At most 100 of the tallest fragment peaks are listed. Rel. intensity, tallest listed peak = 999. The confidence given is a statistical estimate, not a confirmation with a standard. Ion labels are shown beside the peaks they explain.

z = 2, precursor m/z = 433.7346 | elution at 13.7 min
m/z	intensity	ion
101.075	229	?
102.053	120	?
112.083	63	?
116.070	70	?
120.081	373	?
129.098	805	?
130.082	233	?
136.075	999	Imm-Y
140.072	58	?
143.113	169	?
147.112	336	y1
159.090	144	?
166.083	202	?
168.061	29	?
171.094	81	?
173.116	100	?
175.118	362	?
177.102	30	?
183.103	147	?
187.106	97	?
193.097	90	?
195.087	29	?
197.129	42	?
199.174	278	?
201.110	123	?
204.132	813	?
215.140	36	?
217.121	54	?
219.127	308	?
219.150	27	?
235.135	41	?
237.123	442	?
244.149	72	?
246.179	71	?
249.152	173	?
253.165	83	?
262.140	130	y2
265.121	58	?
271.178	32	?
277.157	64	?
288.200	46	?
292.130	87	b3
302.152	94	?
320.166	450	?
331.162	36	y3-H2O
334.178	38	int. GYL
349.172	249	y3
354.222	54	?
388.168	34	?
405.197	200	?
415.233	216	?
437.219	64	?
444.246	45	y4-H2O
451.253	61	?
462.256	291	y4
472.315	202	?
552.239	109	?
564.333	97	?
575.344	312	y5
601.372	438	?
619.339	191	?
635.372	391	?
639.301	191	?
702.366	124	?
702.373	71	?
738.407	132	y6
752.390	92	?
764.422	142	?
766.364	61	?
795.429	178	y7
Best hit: AGYLLSDK [high]
Elemental formula: C39H63N9O13 | Calculated monoisotopic mass: 865.4545 Da | Precursor error: +0.1 ppm | Bond coverage: 7 of 7 | Order not shown by the fragments: none

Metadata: Protease: trypsin.